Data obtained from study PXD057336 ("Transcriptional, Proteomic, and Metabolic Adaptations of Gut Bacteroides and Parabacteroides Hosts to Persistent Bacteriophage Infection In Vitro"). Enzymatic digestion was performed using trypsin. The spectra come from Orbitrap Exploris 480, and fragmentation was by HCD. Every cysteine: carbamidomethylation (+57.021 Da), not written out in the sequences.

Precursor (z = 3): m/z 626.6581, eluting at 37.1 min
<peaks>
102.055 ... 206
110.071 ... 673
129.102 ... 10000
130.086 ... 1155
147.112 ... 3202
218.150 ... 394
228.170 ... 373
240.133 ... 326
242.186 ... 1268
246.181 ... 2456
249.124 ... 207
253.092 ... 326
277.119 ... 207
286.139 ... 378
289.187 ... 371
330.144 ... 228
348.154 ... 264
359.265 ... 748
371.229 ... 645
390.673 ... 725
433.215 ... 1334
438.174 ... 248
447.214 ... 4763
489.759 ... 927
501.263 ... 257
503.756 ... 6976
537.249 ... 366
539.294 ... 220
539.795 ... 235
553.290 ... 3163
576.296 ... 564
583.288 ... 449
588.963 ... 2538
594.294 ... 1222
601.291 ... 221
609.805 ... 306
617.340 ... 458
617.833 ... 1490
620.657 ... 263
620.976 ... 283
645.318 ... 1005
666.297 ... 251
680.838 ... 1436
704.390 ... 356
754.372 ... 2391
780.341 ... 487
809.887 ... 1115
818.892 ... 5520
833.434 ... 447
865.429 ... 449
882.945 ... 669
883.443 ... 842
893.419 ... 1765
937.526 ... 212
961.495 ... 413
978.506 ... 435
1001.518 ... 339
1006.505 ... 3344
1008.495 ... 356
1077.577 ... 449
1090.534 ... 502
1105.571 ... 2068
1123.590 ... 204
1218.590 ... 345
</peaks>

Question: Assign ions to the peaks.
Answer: 147.112 = y1 +K, 218.150 = y2 +A, 289.187 = y3 +A, 576.296 = y6 +SAE, 704.390 = y7 +K, 833.434 = y8 +E, 961.495 = y9 +Q, 1090.534 = y10 +E, 1218.590 = y11 +Q, 609.805 = y11^2+, 645.318 = y12^2+ +A, 680.838 = y13^2+ +A, 754.372 = y14^2+ +F, 818.892 = y15^2+ +E, 882.945 = y16^2+ +K, 588.963 = y16^3+, 242.186 = b2 +IK, 371.229 = b3 +E, 129.102 = y1-18, 130.086 = y1-17, 601.291 = y11-17^2+, 809.887 = y15-18^2+, 620.657 = prec-18^3+, 620.976 = prec-17^3+, 330.144 = int. EFA-18, 348.154 = int. EFA, 102.055 = imm E, 883.443 = y16^2+ isotope

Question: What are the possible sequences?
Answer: IKEFAAQEQEKSAEAAK
Confidence: 0.99
Probable co-eluting peptide: HGARDENILVK, charge 2, m/z 626.34; its peaks: 246.181 = y2, 359.265 = y3, 537.249 = b5, 666.297 = b6, 780.341 = b7, 893.419 = b8, 1006.505 = b9, 1105.571 = b10